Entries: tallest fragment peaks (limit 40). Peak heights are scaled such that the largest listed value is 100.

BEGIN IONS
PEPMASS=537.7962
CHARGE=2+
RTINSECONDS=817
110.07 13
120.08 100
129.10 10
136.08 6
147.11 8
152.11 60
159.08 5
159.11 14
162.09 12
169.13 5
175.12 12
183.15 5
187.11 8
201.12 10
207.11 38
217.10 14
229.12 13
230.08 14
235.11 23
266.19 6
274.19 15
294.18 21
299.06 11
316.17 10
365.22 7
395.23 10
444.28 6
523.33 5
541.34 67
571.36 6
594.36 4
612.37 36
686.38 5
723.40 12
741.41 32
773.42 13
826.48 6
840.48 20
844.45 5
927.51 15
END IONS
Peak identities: imm F (120.08), y1-H2O (129.10), y1 (147.11), internal SV-CO (159.11), internal SV (187.11), internal VE-CO (201.12), a2 (207.11), b2-H2O (217.10), internal VE (229.12), b2 (235.11), internal PK[Crotonyl]-CO (266.19), internal PK[Crotonyl] (294.18), b3-H2O (316.17), internal APK[Crotonyl] (365.22), internal PK[Crotonyl]T (395.23), y3 (444.28), y4-H2O (523.33), y4 (541.34), y5-H2O (594.36), y5 (612.37), y6-H2O (723.40), y6 (741.41), y7 (840.48), y8 (927.51)
First choice: FSVEAPK[Crotonyl]TK
P(correct): 99%
Mods: crotonylation on K7 | Matched intensity: 72% | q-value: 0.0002 | Taxon: Escherichia coli | Precursor neutral mass: 1073.578 Da

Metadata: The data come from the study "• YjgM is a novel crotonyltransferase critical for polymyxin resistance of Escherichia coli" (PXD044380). The sample material stems from Escherichia coli. Protease: trypsin. Instrument: Q Exactive, HCD.